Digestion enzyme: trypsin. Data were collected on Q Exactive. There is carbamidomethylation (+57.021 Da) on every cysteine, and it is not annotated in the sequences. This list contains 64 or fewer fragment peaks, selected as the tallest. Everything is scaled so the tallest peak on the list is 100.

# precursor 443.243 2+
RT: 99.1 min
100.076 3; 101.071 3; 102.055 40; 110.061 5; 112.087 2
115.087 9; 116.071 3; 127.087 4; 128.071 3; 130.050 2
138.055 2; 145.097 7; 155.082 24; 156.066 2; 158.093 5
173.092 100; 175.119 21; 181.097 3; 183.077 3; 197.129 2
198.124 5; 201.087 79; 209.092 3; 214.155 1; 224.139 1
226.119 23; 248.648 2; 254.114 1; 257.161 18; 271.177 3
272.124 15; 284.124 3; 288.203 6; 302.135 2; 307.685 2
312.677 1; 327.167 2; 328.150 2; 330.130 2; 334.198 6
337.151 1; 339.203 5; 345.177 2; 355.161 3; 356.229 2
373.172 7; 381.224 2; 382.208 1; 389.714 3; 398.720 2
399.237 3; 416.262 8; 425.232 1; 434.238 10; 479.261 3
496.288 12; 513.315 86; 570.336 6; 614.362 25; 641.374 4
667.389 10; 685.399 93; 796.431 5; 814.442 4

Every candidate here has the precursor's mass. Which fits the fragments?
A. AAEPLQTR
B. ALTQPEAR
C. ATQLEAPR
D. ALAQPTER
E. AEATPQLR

Answer: E
Series b and y, matched ions: 5 for A, 2 for B, 3 for C, 2 for D and 12 for E.

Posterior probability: 99%
Assignments: 101.071 imm. Q | 102.055 imm. E | 112.087 imm. R-NH3 | 158.093 y1-NH3 | 173.092 a2 | 175.119 y1 | 183.077 b2-H2O | 198.124 PQ-CO internal | 201.087 b2 | 226.119 PQ internal | 248.648 y4-NH3(2+) | 254.114 b3-H2O | 257.161 y4(2+) | 271.177 y2-NH3 | 272.124 b3 | 284.124 EAT-H2O internal | 288.203 y2 | 302.135 EAT internal | 307.685 y5(2+) | 327.167 TPQ internal | 334.198 y6-H2O(2+) | 339.203 PQL internal | 345.177 a4 | 355.161 b4-H2O | 373.172 b4 | 398.720 y7-H2O(2+) | 399.237 y3-NH3 | 416.262 y3 | 434.238 parent-H2O(2+) | 496.288 y4-NH3 | 513.315 y4 | 614.362 y5 | 667.389 y6-H2O | 685.399 y6 | 796.431 y7-H2O | 814.442 y7